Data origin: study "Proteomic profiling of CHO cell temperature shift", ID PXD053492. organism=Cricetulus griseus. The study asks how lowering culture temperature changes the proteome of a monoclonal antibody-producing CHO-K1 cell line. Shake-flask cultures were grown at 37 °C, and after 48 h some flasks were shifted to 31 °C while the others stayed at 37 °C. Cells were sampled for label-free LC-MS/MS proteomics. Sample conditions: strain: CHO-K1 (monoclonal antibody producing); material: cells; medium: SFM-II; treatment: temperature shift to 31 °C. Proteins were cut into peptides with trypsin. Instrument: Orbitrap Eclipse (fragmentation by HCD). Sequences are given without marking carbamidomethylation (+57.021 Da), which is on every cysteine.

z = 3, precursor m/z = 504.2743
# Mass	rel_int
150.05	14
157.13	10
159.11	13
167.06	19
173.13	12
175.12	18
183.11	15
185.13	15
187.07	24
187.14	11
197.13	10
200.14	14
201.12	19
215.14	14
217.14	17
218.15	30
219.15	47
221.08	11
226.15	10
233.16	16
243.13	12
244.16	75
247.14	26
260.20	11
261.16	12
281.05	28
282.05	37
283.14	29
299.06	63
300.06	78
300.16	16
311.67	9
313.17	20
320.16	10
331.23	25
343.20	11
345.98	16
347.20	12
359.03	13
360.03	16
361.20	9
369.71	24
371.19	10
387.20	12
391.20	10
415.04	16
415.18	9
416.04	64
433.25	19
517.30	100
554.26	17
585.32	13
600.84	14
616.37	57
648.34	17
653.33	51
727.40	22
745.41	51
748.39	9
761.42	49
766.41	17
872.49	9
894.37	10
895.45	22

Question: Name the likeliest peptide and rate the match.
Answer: FYKDVLEVGELAK
Confidence in the match: very high
Not ruled out: none close

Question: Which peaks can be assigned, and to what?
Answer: 200.14 y2-H2O, 201.12 y2-NH3, 218.15 y2, 283.14 a2, 300.16 internal GEL, 331.23 y3, 343.20 internal KDV, 371.19 internal GELA, 415.18 internal EVGE, 517.30 y5, 554.26 b4, 600.84 y11²⁺, 616.37 y6, 653.33 b5, 727.40 y7-H2O, 745.41 y7, 748.39 b6-H2O, 766.41 b6, 895.45 b7